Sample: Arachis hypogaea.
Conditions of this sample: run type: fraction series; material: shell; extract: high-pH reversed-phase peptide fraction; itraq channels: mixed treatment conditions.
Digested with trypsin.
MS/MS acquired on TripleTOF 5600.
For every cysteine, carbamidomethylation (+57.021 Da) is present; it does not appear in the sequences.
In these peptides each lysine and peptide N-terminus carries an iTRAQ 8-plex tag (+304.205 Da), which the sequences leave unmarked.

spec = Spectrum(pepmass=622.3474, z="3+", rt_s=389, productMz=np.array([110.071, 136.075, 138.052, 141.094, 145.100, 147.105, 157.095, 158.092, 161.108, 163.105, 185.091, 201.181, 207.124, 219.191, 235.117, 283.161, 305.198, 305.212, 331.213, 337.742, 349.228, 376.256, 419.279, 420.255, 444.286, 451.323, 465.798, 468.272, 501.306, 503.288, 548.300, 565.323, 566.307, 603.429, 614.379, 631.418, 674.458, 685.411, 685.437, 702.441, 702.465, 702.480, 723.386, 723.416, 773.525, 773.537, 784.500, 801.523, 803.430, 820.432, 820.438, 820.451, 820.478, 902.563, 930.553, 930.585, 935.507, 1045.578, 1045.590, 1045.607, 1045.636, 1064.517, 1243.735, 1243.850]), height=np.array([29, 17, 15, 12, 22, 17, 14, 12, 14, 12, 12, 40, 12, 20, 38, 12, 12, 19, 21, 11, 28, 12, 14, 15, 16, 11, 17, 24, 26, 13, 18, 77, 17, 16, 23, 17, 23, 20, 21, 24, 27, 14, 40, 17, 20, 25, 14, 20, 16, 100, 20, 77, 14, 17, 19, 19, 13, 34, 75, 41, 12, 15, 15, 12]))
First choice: RGLAVEDPSAPHGVR
Confidence in the match: confident
PTMs: only the fixed ones; Formula: C73[13C]7H133N26[15N]O24; Backbone bonds with an ion: 9 of 14
Interpreted peaks:
110.071 → imm. H
158.092 → y1-17
283.161 → y5(2+)
305.212 → tag ion
331.213 → y3
468.272 → y4
501.306 → b2-17
548.300 → y5-17
565.323 → y5
603.429 → a3
631.418 → b3
674.458 → a4
685.437 → b4-17
702.465 → b4
723.386 → y7
773.525 → a5
784.500 → b5-17
801.523 → b5
803.430 → y8-17
820.438 → y8
930.553 → b6
1045.590 → b7
1064.517 → y10